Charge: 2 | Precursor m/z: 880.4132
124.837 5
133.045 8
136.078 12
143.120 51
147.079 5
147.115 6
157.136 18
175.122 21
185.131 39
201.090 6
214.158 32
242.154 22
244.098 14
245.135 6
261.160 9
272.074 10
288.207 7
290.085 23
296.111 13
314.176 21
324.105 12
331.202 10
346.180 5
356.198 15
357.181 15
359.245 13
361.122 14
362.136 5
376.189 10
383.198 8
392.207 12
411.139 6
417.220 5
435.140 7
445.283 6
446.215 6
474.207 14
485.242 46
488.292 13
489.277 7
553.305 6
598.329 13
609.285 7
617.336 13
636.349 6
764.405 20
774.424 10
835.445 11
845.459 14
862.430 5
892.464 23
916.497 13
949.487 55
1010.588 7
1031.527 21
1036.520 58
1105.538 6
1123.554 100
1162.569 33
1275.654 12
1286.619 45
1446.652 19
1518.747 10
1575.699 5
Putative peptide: LAEC[+57.0215]YSSGGAFEEAIR, near certain, 99%
Modified residues: carbamidomethylation on C4
Precursor mass error: +13.4 ppm
Matched intensity: 57%
Backbone bonds with an ion: 14 of 15
Neutral mass: 1758.812 Da
Ion assignments:
- 175.12: y(1)
- 288.21: y(2)
- 359.25: y(3)
- 488.29: y(4)
- 617.34: y(5)
- 764.41: y(6)
- 835.45: y(7)
- 892.46: y(8)
- 949.49: y(9)
- 1036.52: y(10)
- 1123.55: y(11)
- 1286.62: y(12)
- 1446.65: y(13)
- 1575.70: y(14)
- 185.13: b(2)
- 314.18: b(3)
- 474.21: b(4)
- 1105.54: y(11)-H2O
- 157.14: a(2)
- 446.22: a(4)
- 201.09: internal-AE
- 272.07: internal-EC[+57.0215]-H2O
- 290.09: internal-EC[+57.0215]
- 296.11: internal-C[+57.0215]Y-CO
- 324.11: internal-C[+57.0215]Y
- 361.12: internal-AEC[+57.0215]
- 411.14: internal-C[+57.0215]YS
- 133.05: imm(C(cam))
- 136.08: imm(Y)

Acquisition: Experimental condition: material: bacterial cells; medium: meat simulation medium; time: exponential growth phase. The proteins underwent trypsin digestion. For these measurements the instrument was Q Exactive HF-X and fragmentation was done by HCD.